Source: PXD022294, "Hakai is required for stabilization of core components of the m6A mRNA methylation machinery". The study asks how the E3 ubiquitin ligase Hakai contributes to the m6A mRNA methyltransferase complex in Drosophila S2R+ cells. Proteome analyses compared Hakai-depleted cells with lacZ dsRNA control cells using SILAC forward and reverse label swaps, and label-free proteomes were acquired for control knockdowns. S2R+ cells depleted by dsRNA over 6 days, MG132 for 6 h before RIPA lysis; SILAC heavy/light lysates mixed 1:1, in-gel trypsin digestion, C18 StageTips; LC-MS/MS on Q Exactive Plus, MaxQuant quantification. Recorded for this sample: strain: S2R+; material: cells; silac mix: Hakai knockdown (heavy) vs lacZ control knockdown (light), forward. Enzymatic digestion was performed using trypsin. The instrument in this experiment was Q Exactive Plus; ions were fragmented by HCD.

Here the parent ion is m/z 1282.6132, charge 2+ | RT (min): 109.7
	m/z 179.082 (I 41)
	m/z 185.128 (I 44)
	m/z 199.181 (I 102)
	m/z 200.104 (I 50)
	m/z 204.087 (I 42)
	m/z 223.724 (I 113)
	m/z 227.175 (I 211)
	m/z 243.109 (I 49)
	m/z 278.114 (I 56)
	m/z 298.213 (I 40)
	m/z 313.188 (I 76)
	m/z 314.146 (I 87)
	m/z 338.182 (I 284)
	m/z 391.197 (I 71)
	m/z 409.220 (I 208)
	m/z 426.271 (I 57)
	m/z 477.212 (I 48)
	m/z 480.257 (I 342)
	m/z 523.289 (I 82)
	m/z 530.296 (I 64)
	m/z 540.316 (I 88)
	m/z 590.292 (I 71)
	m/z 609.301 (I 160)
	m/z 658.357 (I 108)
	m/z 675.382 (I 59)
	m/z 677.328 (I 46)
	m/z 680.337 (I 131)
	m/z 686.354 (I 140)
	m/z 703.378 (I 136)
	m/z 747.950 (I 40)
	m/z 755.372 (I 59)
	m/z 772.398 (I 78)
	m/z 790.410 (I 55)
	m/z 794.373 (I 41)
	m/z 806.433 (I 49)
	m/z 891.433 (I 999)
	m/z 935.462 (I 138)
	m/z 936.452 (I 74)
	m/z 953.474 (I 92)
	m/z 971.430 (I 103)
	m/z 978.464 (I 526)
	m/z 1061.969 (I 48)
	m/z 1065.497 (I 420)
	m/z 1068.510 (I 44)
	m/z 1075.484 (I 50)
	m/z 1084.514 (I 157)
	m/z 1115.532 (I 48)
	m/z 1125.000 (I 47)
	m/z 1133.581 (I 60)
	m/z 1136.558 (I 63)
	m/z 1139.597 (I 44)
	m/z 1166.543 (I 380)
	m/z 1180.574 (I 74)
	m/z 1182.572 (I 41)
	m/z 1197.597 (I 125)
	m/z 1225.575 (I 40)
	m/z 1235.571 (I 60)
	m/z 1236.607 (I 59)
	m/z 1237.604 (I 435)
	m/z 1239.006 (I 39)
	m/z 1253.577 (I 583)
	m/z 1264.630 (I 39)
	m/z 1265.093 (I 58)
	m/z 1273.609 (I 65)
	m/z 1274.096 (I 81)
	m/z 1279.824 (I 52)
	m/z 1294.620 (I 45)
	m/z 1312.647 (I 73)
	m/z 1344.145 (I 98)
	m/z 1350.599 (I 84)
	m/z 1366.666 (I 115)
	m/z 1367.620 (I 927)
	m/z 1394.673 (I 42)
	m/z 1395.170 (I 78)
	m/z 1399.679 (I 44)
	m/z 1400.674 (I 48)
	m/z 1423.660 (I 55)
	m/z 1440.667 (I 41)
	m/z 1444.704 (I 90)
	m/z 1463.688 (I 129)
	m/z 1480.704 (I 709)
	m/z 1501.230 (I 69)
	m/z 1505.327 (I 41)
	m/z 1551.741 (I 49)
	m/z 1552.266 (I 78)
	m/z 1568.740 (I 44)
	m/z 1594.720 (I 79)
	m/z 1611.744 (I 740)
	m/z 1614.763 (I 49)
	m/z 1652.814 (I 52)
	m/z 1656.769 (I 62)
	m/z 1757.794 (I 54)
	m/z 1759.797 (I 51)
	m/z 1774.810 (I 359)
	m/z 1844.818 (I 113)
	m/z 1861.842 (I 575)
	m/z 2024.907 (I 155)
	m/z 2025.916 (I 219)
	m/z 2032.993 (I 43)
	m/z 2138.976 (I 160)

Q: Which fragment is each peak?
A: 185.128 [internal-LA] | 199.181 [a2] | 200.104 [internal-AQ] | 227.175 [b2] | 243.109 [internal-QN] | 278.114 [internal-NY] | 298.213 [b3] | 313.188 [internal-LAQ] | 314.146 [internal-AQN] | 338.182 [y2] | 409.220 [y3] | 426.271 [b4] | 477.212 [internal-AQNY] | 480.257 [y4] | 523.289 [b5-NH3] | 540.316 [b5] | 609.301 [y5] | 675.382 [a6] | 680.337 [y6] | 686.354 [b6-NH3] | 703.378 [b6] | 772.398 [b7-H2O] | 790.410 [b7] | 794.373 [y7] | 891.433 [y8] | 935.462 [b8-H2O] | 936.452 [b8-NH3] | 953.474 [b8] | 978.464 [y9] | 1065.497 [y10] | 1084.514 [b9] | 1125.000 [y20-H2O++] | 1166.543 [y11] | 1180.574 [b10-NH3] | 1197.597 [b10] | 1235.571 [y12-H2O] | 1253.577 [y12] | 1273.609 [parent-H2O++] | 1274.096 [parent-NH3++] | 1294.620 [b11-NH3] | 1350.599 [y13-NH3] | 1367.620 [y13] | 1463.688 [y14-NH3] | 1480.704 [y14] | 1568.740 [b14-H2O] | 1594.720 [y15-NH3] | 1611.744 [y15] | 1656.769 [b15-NH3] | 1757.794 [y16-NH3] | 1774.810 [y16] | 1844.818 [y17-NH3] | 1861.842 [y17] | 2024.907 [y18] | 2025.916 [y18 iso1]

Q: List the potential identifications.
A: {"LLAQNYSYMLNSTSSPNAEAAYR": "99%"}

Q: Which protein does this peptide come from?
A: Signal transducer and transcription activator (Stat92E, Q24151), residues 213 to 235.

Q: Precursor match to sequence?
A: Theoretical m/z 1282.6079; mass error +4.1 ppm.

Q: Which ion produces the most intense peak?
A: At m/z 891.433: y8, corresponding to the last 8 residues (PNAEAAYR), charge 1+.